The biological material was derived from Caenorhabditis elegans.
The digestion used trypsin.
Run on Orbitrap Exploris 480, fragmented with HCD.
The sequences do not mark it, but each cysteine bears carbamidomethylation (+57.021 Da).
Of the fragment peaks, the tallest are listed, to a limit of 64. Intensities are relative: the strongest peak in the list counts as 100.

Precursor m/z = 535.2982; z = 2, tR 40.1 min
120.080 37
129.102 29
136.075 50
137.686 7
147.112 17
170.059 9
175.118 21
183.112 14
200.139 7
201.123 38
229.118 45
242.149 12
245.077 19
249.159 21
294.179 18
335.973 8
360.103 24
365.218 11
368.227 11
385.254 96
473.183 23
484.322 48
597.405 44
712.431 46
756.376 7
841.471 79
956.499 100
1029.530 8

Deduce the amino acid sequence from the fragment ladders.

Neutral precursor mass: 1068.582 Da, from m/z 535.2982 at charge 2+.

Reading from the C-terminal end, the y series starts at water plus a proton (19.018):
y1 175.118: +156.100 = R
y3 385.254: +210.136 = possibly L/I + P (order not shown)
y4 484.322: +99.068 = V
y5 597.405: +113.083 = L/I
y6 712.431: +115.026 = D
y7 841.471: +129.040 = E
y8 956.499: +115.028 = D
Delta mass, final y ion to intact peptide (MH+): 113.09 = L/I

b fragments, read from the N-terminus, starting with one proton (1.007):
b2 229.118: +228.111 = possibly D + L/I, or E + V, or M + P (order not shown)
b4 473.183: +244.065 = possibly D + E (order not shown)

That gives LDEDLV[210.136]R; these steps do not settle the rest. L stands for leucine or isoleucine, which have the same mass.

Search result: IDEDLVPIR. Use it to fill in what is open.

PI accounts for the 210.136 gap (calc. 210.137).
Calculated mass 1068.582 Da; observed 1068.582 Da.

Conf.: 0.99
Ions assigned: y1 = 175.118 | y3 = 385.254 | y4 = 484.322 | y5 = 597.405 | y6 = 712.431 | y7 = 841.471 | y8 = 956.499 | b2 = 229.118 | b4 = 473.183 | y3-17 = 368.227 | a2 = 201.123 | int(DE) = 245.077 | int(DED) = 360.103